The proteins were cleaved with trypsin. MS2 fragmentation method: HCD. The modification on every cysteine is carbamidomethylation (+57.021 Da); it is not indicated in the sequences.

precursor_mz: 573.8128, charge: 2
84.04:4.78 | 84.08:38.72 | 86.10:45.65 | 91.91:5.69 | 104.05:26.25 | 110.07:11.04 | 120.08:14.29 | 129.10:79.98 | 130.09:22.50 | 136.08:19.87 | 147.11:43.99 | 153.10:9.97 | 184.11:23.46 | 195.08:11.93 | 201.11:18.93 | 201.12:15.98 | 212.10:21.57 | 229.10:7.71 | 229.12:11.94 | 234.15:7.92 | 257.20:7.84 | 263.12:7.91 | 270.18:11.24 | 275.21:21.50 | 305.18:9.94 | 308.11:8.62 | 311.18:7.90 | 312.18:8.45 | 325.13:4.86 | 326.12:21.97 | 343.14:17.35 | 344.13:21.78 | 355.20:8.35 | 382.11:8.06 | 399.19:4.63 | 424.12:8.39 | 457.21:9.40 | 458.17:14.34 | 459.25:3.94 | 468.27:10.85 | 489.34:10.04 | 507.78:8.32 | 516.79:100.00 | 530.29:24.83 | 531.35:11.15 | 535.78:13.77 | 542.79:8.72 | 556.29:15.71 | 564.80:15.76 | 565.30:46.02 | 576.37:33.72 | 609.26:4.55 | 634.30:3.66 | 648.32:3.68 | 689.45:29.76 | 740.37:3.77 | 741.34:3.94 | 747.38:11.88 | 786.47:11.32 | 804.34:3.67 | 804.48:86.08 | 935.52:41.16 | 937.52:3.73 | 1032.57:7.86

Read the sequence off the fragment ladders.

Precursor m/z 573.8128, charge 2+, neutral mass 1145.611 Da.

For the y series, read from the C-terminus and start from water plus a proton (19.018):
y1 147.11: +128.09 = K
y2 275.21: +128.10 = K
y4 489.34: +214.13 = tentatively L/I + T, order unknown
y5 576.37: +87.03 = S
y6 689.45: +113.08 = L/I
y7 804.48: +115.03 = D
y8 935.52: +131.04 = M
y9 1032.57: +97.05 = P
Step from the final y ion to the whole peptide (MH+): 114.05 = N

b series, read from the N-terminus, starting from a proton (1.007):
b2 212.10: +211.09 = tentatively N + P, order unknown
b3 343.14: +131.04 = M
b4 458.17: +115.03 = D

Reading, N- to C-terminus: NPMDLS<gap 214.13>KK (unresolved stretches are given as masses). Read L as L or I.

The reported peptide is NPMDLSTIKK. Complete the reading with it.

214.13 Da is TI, whose residues add up to 214.132.
Calculated mass 1145.611 Da; observed 1145.611 Da.

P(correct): 0.99
Peak labels:
y1	147.11
y2	275.21
y4	489.34
y5	576.37
y6	689.45
y7	804.48
y8	935.52
y8(2+)	468.27
y9	1032.57
y9(2+)	516.79
b2	212.10
b3	343.14
b4	458.17
y1-18	129.10
y1-17	130.09
y2-18	257.20
y7-18	786.47
y9-18(2+)	507.78
b2-17	195.08
b3-18	325.13
b3-17	326.12
a2	184.11
prec-18(2+)	564.80
prec-17(2+)	565.30
PM-28 internal	201.11
LS internal	201.12
PM internal	229.10
DL internal	229.12
PMD internal	344.13
PMDL internal	457.21
Imm-K-17	84.08
Imm-L/I	86.10
Imm-M	104.05